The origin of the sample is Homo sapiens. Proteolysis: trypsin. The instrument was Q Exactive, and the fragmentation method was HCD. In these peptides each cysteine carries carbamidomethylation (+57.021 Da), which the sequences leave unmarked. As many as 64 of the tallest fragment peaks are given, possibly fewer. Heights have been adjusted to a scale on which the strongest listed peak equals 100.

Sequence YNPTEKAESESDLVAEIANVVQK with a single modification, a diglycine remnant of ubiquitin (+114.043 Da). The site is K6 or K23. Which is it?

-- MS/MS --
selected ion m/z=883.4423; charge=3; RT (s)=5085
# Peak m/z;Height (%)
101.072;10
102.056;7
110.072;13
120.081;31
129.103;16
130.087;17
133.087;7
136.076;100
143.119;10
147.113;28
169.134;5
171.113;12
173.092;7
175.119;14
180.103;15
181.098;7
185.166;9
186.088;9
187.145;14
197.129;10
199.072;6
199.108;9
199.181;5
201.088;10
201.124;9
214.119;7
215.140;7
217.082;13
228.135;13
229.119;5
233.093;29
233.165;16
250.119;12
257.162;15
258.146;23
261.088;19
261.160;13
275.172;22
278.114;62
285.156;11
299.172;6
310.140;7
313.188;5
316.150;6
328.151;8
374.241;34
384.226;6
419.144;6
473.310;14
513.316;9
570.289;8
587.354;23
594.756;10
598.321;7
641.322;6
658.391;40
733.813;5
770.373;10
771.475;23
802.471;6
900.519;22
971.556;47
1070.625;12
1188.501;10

For y3 at 374.241, y6 at 658.391 and y9 at 971.556, K6 gives a match and placement on K23 gives none. YNPTEK[GG]AESESDLVAEIANVVQK, with K6 as the site.

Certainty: near certain
Annotation:
- y1, 147.113
- y2, 275.172
- y3, 374.241
- y4, 473.310
- y5, 587.354
- y6, 658.391
- y7, 771.475
- y8, 900.519
- y9, 971.556
- y10, 1070.625
- b2, 278.114
- y1-H2O, 129.103
- y1-NH3, 130.087
- y2-H2O, 257.162
- y2-NH3, 258.146
- b2-NH3, 261.088
- a2, 250.119
- int. VA-CO, 143.119
- int. VA, 171.113
- int. AE-CO, 173.092
- int. PT-H2O, 181.098
- int. AN, 186.088
- int. ES-H2O, 199.072
- int. PT, 199.108
- int. AE, 201.088
- int. DL-CO, 201.124
- int. NV, 214.119
- int. ES, 217.082
- int. VQ, 228.135
- int. DL, 229.119
- int. ANV, 285.156
- int. IAN, 299.172
- int. PTE-H2O, 310.140
- int. NVV, 313.188
- int. SDL, 316.150
- int. PTE, 328.151
- int. ANVV, 384.226
- int. SESD, 419.144
- int. PTEK[GG], 570.289
- int. PTEK[GG]AE, 770.373
- Q immonium, 101.072
- E immonium, 102.056
- Y immonium, 136.076